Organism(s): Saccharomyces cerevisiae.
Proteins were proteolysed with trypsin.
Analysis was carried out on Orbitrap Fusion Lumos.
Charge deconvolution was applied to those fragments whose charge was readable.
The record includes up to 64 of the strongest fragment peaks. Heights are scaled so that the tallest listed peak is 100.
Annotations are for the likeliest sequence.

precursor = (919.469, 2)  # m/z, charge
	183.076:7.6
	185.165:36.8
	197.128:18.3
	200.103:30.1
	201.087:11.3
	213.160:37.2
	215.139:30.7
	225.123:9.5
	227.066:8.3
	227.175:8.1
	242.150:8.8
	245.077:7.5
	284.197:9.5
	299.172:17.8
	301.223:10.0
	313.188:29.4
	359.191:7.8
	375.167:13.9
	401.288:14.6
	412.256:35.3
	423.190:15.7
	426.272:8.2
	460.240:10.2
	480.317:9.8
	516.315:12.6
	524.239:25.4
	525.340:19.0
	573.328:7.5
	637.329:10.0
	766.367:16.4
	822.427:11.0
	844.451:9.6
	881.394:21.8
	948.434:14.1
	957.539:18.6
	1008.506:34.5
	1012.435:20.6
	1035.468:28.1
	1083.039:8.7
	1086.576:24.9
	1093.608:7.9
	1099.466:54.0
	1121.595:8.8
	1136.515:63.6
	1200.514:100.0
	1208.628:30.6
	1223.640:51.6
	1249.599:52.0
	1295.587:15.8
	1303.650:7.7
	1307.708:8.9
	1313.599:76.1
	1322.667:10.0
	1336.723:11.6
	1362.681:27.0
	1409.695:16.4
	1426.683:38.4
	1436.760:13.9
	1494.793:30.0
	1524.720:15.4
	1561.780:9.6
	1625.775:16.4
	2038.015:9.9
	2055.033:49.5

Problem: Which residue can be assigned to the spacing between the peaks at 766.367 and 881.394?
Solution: A gap of 115.027 fits aspartate (D), residue mass 115.027.

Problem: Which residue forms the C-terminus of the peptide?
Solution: Lysine (K).

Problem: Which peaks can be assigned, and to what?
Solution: y3 (423.19), y4 (524.24), y5 (637.33), y6 (766.37), y7 (881.39), y8 (1012.44), y9 (1099.47), y10 (1200.51), y11 (1313.60), y12 (1426.68), y14 (1625.78), b2 (213.16), b3 (284.20), b4 (412.26), b5 (525.34), b9 (957.54), y3-64 (359.19), y4-64 (460.24), y5-64 (573.33), y8-64 (948.43), y9-64 (1035.47), y10-64 (1136.52), y11-64 (1249.60), y11-18 (1295.59), y12-64 (1362.68), y14-64 (1561.78), a2 (185.17), int(LT-18) (197.13), int(AQ) (200.10), int(LT) (215.14), int(DE-18) (227.07), int(LL) (227.18), int(QL) (242.15), int(DE) (245.08), int(VAQ) (299.17), int(AQL) (313.19), int(AQLL) (426.27)

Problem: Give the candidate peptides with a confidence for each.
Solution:
- IVAQLLTSMDELTM(+15.99)EK	0.99

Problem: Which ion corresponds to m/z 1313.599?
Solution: m/z 1313.599 is due to y11, that is, the last 11 residues (LTSMDELTMEK), charge 1+.

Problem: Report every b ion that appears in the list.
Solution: b2, b3, b4, b5 and b9.